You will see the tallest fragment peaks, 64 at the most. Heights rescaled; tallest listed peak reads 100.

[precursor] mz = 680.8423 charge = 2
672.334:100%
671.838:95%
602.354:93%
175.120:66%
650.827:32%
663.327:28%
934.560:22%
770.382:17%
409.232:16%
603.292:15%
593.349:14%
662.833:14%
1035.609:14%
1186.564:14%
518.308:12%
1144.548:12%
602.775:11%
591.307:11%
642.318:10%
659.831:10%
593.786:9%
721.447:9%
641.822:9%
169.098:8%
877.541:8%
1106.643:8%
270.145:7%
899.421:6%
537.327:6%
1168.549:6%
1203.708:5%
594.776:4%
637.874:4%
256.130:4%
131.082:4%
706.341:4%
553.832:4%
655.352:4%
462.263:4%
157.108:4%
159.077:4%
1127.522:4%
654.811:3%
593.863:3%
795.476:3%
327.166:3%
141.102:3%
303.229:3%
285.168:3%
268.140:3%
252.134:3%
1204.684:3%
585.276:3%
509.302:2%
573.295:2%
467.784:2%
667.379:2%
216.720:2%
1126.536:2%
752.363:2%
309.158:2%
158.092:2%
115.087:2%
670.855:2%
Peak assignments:
- 157.108: y1-H2O+
- 158.092: y1-NH3+
- 175.120: y1+
- 268.140: b2-NH3+
- 285.168: b2+
- 462.263: y3+
- 573.295: y4-H2O+
- 585.276: b9-NH3++
- 591.307: y4+
- 593.786: b9++
- 655.352: b5+
- 671.838: precursor-H2O++
- 672.334: precursor-NH3++
- 706.341: y5+
- 752.363: b6-H2O+
- 770.382: b6+
- 899.421: b7+
- 1168.549: b9-H2O+
- 1186.564: b9+
Sequence: QRLQEDEMRR
How sure: firm
PTMs: none; Precursor error: +1.7 ppm; Share of listed intensity explained: 45%; Backbone bonds with an ion: 5 of 9; Protein: UBX domain-containing protein 1 (UBXN1, Q04323); Protein positions: 136-145; Residues whose order the peaks leave open: Q1-R2, L3-E5, M8-R9

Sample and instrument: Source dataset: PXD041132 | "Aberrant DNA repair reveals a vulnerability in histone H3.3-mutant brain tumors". This one is from Homo sapiens. Recorded for this sample: strain: U2OS; material: cells (histone gel bands from total extract). Enzyme: trypsin. Instrument: Q Exactive HF (fragmentation by HCD).